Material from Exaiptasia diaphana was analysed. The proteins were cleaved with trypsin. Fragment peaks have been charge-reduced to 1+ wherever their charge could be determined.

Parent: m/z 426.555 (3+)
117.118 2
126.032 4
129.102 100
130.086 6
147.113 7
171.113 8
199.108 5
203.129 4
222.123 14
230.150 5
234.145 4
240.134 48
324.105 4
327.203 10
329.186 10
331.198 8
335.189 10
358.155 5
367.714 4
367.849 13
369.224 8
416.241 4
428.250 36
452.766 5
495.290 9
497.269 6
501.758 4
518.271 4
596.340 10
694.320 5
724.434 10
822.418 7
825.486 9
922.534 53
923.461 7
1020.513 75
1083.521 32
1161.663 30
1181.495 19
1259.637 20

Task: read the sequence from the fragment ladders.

The precursor appears at m/z 426.555 with charge 3+; its neutral mass is 1276.643 Da.

Reading the y ions from the C-terminus, with water plus a proton (19.018) as the start:
y1 147.113: +128.095 = K
y2 234.145: +87.032 = S
y3 331.198: +97.053 = P
y4 428.250: +97.052 = P
y6 694.320: +266.070 = perhaps C + Y (order unknown)
y7 822.418: +128.098 = K
y8 923.461: +101.043 = T
y9 1020.513: +97.052 = P
MH+ - last y ion: 257.14 = perhaps E + K, or R + T (order unknown)

Reading, N- to C-terminus: [257.14]PTK[266.070]PPSK (unresolved stretches are given as masses).

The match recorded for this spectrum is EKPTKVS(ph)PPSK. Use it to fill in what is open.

EK accounts for the 257.14 gap (calc. 257.138).
VS(ph) accounts for the 266.070 gap (calc. 266.067).
Its calculated mass is 1276.643 Da, and the precursor gives 1276.643.

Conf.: 0.99
Matched peaks: y1-H2O 129.10, y9 1020.51, y9-H3PO4 922.53, b2-H2O 240.13, y4 428.25, a3 327.20, y6-H3PO4 596.34, y7-H3PO4 724.43, y8-H3PO4 825.49, int PT-CO 171.11, y3 331.20, y7 822.42, y1 147.11, y8 923.46, y5-H3PO4 497.27, y1-NH3 130.09, y6 694.32, int PT 199.11, a2 230.15, y2 234.15, y9-H2O^2+ 501.76